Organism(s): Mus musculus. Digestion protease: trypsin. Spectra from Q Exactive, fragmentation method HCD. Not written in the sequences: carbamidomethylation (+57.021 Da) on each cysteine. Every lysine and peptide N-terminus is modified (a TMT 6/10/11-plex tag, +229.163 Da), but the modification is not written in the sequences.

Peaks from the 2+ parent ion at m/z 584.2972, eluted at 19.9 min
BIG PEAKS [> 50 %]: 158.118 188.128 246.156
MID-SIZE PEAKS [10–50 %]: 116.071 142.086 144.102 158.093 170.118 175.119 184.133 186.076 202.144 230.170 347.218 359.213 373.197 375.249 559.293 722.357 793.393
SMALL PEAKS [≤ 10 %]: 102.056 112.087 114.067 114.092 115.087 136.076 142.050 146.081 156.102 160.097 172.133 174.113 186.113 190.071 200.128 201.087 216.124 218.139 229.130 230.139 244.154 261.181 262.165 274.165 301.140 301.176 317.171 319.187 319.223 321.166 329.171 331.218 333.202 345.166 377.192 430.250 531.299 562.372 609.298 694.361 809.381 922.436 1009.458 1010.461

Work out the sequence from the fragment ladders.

Precursor at m/z 584.2972 and 2+, hence neutral mass 1166.580 Da.

From a start of water plus a proton (19.018), the y ions read from the C-terminal end:
y1 175.119: +156.101 = R
y2 246.156: +71.037 = A
y(n) 609.298: +363.142 = residues not identified by this step
y(n) 809.381: +200.083 = tentatively A + E, order unknown
What is left from the last y ion to MH+: 358.21 = E with the terminal +229.16

For the b series, read from the N-terminus and start from a proton (1.007):
b1 359.213: +358.206 = E with the terminal +229.16
b2 430.250: +71.037 = A
b3 559.293: +129.043 = E
b4 722.357: +163.064 = Y
b5 793.393: +71.036 = A
b6 922.436: +129.043 = E
Last b -> MH+ - H2O (whole peptide): 227.14 = tentatively A + R, or L/I + N, or Q + V, order unknown

The spectrum matches EAEYAEAR, whose calculated mass is 1166.577 Da.

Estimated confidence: 0.99
Matched peaks: 175.119 is y1, 246.156 is y2, 609.298 is y5, 809.381 is y7, 359.213 is b1, 430.250 is b2, 559.293 is b3, 722.357 is b4, 793.393 is b5, 922.436 is b6, 158.093 is y1-NH3, 229.130 is y2-NH3, 331.218 is a1, 531.299 is a3, 694.361 is a4, 102.056 is imm E, 112.087 is imm R-NH3, 136.076 is imm Y, 230.170 is cleaved tag